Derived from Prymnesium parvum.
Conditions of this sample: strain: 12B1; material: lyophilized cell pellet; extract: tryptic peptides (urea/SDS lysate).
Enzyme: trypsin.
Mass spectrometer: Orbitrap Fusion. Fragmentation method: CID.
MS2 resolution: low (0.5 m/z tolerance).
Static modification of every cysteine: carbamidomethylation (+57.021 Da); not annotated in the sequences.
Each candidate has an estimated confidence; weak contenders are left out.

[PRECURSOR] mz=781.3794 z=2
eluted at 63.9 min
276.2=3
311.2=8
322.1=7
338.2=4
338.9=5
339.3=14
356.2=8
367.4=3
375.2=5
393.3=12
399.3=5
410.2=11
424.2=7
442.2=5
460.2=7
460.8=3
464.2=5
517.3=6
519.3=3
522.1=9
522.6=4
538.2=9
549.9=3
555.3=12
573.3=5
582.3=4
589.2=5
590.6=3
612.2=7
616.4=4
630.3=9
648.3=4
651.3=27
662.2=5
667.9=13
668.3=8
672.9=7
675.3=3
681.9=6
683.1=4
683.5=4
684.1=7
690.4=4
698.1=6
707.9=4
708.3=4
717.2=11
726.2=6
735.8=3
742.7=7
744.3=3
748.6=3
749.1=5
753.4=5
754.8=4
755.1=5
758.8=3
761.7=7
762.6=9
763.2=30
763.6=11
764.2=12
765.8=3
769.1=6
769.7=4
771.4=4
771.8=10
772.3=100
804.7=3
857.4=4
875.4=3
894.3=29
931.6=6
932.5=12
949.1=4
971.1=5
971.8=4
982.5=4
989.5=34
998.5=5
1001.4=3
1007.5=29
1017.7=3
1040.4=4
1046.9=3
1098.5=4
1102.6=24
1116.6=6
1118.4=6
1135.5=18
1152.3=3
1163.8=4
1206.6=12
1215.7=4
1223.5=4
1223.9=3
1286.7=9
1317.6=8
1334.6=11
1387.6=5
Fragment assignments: 322.1 y2+; 393.3 y3+; 522.1 y4+; 651.3 y5+; 894.3 y7+; 1007.5 y8+; 1135.5 y9+; 1206.6 y10+; 1334.6 y11+; 667.9 y11++; 717.2 y12++; 356.2 b3+; 555.3 b5+; 668.3 b6+; 1040.4 b9+; 1387.6 b12+; 375.2 y3-H2O+; 989.5 y8-H2O+; 1317.6 y11-NH3+; 338.2 b3-H2O+; 339.3 b3-NH3+; 410.2 b4-NH3+; 538.2 b5-NH3+; 1223.5 b11-NH3+; 399.3 a4+; 772.3 p-H2O++
Likeliest peptide: QVQAQLDQEEAFR [very strong]
Calculated mass: 1560.7532 Da
Mass error: -5.8 ppm
Share of listed intensity explained: 49%
From protein: Pre-mRNA-processing factor 40 homolog B (AB1Y20_000245, A0AB34K8U6)
Location: 314-326
Species: Prymnesium parvum
Observed mass: 1560.744 Da